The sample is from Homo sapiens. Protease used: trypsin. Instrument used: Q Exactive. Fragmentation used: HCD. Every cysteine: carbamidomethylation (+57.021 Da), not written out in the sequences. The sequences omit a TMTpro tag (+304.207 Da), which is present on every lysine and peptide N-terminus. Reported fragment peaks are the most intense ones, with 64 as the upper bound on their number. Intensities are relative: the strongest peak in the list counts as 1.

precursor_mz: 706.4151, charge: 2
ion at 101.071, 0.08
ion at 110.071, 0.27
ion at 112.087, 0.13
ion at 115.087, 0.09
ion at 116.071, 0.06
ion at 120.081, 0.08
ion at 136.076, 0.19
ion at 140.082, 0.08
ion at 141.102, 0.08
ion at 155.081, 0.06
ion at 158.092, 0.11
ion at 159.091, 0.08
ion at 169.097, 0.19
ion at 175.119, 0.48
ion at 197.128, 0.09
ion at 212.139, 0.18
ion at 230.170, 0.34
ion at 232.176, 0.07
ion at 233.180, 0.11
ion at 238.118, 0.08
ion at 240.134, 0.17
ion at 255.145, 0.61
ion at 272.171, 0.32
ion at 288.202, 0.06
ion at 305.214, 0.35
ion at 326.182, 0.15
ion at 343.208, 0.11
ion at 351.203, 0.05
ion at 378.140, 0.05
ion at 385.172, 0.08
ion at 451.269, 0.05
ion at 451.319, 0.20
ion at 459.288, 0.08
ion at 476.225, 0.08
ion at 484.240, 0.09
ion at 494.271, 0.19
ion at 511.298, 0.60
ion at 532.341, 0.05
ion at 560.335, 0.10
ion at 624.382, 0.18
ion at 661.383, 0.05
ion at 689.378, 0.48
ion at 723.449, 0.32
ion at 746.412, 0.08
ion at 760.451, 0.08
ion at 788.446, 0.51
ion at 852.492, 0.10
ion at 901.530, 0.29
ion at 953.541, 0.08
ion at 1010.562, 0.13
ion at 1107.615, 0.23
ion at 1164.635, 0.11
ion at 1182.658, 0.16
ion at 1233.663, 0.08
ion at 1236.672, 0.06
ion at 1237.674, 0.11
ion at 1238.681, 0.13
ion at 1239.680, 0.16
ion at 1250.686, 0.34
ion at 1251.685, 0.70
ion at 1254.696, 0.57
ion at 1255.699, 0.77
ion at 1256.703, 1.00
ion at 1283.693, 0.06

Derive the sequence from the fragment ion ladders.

The 2+ precursor at m/z 706.4151 corresponds to a neutral mass of 1410.816 Da.

Reading the y ions from the C-terminus, with water plus a proton (19.018) as the start:
y1 175.119: +156.101 = R
y2 272.171: +97.052 = P
y3 343.208: +71.037 = A
y5 511.298: +168.090 = maybe A + P; order not shown
y6 624.382: +113.084 = L/I
y7 723.449: +99.067 = V
y8 852.492: +129.043 = E
y9 953.541: +101.049 = T
y10 1010.562: +57.021 = G
From the final y ion to the full peptide (MH+): 401.26 = P with the terminal +304.21

b ladder (N-terminus first), start = proton (1.007):
b2 459.288: +458.281 = maybe G + P, after taking off the terminal +304.21; order not shown
b3 560.335: +101.047 = T
b4 689.378: +129.043 = E
b5 788.446: +99.068 = V
b6 901.530: +113.084 = L/I

Sequence with mass gaps: PGTEVL(168.090 Da)APR. I and L are not distinguished.

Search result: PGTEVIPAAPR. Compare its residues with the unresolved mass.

168.090 Da is PA, whose residues add up to 168.090.
Whole peptide: calculated 1410.816 Da, measured 1410.816.

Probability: 0.99
Peak annotations:
m/z 175.119: y(1) +R
m/z 272.171: y(2) +P
m/z 343.208: y(3) +A
m/z 511.298: y(5) +PA
m/z 624.382: y(6) +I
m/z 723.449: y(7) +V
m/z 852.492: y(8) +E
m/z 953.541: y(9) +T
m/z 1010.562: y(10) +G
m/z 459.288: b(2) +PG
m/z 560.335: b(3) +T
m/z 689.378: b(4) +E
m/z 788.446: b(5) +V
m/z 901.530: b(6) +I
m/z 158.092: y(1)-17
m/z 255.145: y(2)-17
m/z 326.182: y(3)-17
m/z 494.271: y(5)-17
m/z 532.341: a(3)
m/z 661.383: a(4)
m/z 760.451: a(5)
m/z 240.134: internal PAA
m/z 112.087: immonium R-17
m/z 305.214: whole tag